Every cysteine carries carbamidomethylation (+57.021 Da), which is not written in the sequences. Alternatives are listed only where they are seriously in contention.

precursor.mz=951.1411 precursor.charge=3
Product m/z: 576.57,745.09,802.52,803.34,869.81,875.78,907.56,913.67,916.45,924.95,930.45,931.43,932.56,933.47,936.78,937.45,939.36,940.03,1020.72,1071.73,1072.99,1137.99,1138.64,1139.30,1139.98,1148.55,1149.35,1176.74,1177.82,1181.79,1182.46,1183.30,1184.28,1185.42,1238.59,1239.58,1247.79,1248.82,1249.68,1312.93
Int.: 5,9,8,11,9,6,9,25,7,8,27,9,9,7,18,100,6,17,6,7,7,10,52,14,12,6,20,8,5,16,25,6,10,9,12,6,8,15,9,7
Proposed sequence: (carb)-ALQEAHQQALDDLQAEEDKVNTLTK
How sure: 35%
Neutral mass: 2850.401 Da
Peak assignments:
576.57 → y5
1176.74 → y10
1247.79 → y11
745.09 → y13 2+
802.52 → y14 2+
916.45 → y16 2+
1148.55 → y20 2+
1184.28 → y21 2+
1312.93 → y23 2+
875.78 → y23 3+
1020.72 → b9
1138.64 → b20 2+
1248.82 → y22 2+ or b11
1177.82 → y10 isotope

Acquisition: Species: Mus musculus. Protease used: trypsin. MS used: LTQ Orbitrap Elite. The fragment scans are low resolution (about ±0.5 m/z).